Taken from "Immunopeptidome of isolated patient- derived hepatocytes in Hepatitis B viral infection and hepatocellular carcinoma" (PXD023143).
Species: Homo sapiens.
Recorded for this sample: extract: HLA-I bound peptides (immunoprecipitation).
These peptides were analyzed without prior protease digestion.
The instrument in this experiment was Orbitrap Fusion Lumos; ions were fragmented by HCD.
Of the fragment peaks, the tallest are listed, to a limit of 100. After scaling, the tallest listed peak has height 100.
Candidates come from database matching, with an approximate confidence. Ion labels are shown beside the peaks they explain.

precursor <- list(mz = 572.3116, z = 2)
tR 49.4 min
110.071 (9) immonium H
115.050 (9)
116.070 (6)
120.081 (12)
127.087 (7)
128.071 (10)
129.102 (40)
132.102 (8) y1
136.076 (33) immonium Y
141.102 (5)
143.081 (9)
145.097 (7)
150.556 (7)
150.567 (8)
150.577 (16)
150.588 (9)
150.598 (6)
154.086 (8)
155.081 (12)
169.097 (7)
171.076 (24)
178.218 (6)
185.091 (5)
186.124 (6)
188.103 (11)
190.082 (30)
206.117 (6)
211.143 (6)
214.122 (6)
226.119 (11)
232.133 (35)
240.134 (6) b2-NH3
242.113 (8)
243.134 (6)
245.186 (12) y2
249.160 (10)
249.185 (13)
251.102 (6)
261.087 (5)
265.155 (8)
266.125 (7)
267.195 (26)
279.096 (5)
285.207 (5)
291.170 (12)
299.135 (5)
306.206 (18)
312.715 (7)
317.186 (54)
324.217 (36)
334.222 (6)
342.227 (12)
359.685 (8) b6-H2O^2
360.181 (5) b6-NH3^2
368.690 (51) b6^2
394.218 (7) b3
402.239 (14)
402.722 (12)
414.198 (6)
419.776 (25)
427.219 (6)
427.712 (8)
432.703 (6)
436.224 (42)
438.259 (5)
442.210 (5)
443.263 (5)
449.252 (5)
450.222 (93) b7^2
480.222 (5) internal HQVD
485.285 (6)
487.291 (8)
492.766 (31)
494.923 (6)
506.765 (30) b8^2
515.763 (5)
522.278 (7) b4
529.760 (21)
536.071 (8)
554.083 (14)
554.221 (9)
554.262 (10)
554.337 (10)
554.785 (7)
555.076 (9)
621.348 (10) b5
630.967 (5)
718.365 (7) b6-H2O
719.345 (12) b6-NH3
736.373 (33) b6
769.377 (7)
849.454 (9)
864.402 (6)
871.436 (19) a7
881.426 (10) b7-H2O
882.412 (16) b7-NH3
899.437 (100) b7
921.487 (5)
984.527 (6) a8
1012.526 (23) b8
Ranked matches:
1) KQHQVDYIL: 99%
Mods: none | Molecular formula: C52H82N14O15 | Explained intensity: 37% | Protein: SEC14-like protein 1 (SEC14L1, Q92503) | Residues: 306-314 | Order not fixed by the main ion series: K1-H3